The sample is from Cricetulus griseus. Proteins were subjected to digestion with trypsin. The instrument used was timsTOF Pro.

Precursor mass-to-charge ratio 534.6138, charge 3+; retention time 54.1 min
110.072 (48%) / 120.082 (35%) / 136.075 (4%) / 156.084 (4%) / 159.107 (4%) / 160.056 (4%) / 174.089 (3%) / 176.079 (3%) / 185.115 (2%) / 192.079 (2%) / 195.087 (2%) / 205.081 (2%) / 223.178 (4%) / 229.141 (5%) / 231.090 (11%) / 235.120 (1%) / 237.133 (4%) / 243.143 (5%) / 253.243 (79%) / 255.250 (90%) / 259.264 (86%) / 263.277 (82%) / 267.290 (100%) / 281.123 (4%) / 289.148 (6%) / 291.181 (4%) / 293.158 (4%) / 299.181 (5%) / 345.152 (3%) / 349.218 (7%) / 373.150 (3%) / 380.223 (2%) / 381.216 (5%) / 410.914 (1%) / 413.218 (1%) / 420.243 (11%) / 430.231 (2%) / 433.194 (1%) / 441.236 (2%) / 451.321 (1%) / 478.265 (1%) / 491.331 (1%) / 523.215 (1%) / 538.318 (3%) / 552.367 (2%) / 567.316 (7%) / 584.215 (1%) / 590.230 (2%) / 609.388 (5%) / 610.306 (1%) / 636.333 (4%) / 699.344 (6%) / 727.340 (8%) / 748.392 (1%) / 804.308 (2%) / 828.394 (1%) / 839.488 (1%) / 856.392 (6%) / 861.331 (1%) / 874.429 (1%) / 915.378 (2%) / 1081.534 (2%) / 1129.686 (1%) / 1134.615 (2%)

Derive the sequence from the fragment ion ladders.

The neutral mass of the precursor (m/z 534.6138, 3+) is 1600.820 Da.

y ladder as read from the C-terminus, with water plus a proton (19.018) as the base:
y1 451.321: +432.303 = K(+304.21)
y2 552.367: +101.046 = T
y3 609.388: +57.021 = G
Gap between the last y ion and the whole peptide (MH+): 992.44 = a gap that this step does not resolve

Starting from a proton (1.007), the b series reads from the N-terminus:
b1 420.243: +419.236 = D with the terminal +304.21
b2 567.316: +147.073 = F
b3 727.340: +160.024 = C(+57.02)
b4 856.392: +129.052 = E

Across the two ladders, b 856.392 to the complement of y 609.388: 137.05 = H

The peptide in the match is [TMTpro]-DFC[Carbamidomethyl]EHGTK[TMTpro], at 1600.816 Da by calculation.

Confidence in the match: near certain, 99%
Annotation: 451.321 (y1); 552.367 (y2); 609.388 (y3); 420.243 (b1); 567.316 (b2); 727.340 (b3); 856.392 (b4); 699.344 (a3); 828.394 (a4); 110.072 (imm(H)); 120.082 (imm(F))